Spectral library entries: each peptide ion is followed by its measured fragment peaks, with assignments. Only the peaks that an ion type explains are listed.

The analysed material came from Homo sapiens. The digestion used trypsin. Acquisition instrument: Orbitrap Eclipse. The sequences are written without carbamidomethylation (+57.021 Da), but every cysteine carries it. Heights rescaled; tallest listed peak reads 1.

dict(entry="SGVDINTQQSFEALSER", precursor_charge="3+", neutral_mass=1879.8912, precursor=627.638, m_z=[175.1190, 198.0873, 201.1234, 207.1127, 216.0979, 230.1136, 235.1078, 244.1292, 249.1234, 252.6425, 257.1245, 277.1184, 304.1617, 326.1461, 341.1457, 343.6772, 344.1566, 344.1691, 348.1555, 352.6824, 358.1722, 359.1563, 364.1505, 391.1938, 426.2167, 444.2092, 444.2455, 454.2299, 472.2152, 472.2404, 504.2779, 524.7567, 533.7621, 569.2569, 575.3151, 586.2834, 588.7863, 597.7913, 621.6345, 648.3157, 669.3207, 670.3010, 686.3472, 687.3307, 696.3317, 704.3576, 797.3792, 798.3645, 810.3868, 810.8856, 815.3906, 819.3928, 851.4260, 920.4476, 925.4374, 926.4254, 938.4581, 943.4481, 1012.4698, 1030.4807, 1048.5062, 1049.4949, 1066.5164, 1159.5378, 1177.5491, 1194.5750, 1306.5918, 1377.6274], int=[0.089, 0.033, 0.042, 0.070, 0.056, 0.055, 0.044, 0.120, 0.030, 0.029, 0.032, 0.078, 0.089, 0.037, 0.044, 0.049, 0.047, 0.046, 0.030, 0.030, 0.033, 0.286, 0.038, 0.551, 0.069, 0.032, 0.155, 0.043, 0.041, 0.277, 0.488, 0.087, 0.067, 0.038, 0.875, 0.135, 0.059, 0.046, 0.083, 0.051, 0.052, 0.051, 0.099, 0.107, 0.072, 1.000, 0.061, 0.051, 0.038, 0.045, 0.108, 0.033, 0.551, 0.058, 0.033, 0.032, 0.675, 0.108, 0.199, 0.146, 0.066, 0.073, 0.375, 0.037, 0.068, 0.045, 0.033, 0.050], ann=["y1", "internal NT-H2O", "internal LS", "internal SF-CO", "internal NT", "internal TQ", "internal SF", "b3", "internal FE-CO", "y4++", "internal QQ", "internal FE", "y2", "internal NTQ-H2O", "b4-H2O", "y6-H2O++", "internal NTQ", "y6-NH3++", "internal FEA", "y6++", "internal TQQ", "b4", "internal SFE", "y3", "y7++", "internal DINT", "a5", "b5-H2O", "internal NTQQ", "b5", "y4", "y9-H2O++", "y9++", "b6-NH3", "y5", "b6", "y10-H2O++", "y10++", "precursor-H2O+++", "y11++", "b7-H2O", "b7-NH3", "y6-H2O", "b7", "y12-H2O++", "y6", "b8-H2O", "b8-NH3", "y14-H2O++", "y14-NH3++", "b8", "y14++", "y7", "y8-H2O", "b9-H2O", "b9-NH3", "y8", "b9", "b10-H2O", "b10", "y9-H2O", "y9-NH3", "y9", "b11-H2O", "b11", "y10", "b12", "b13"])
Match probability: 99%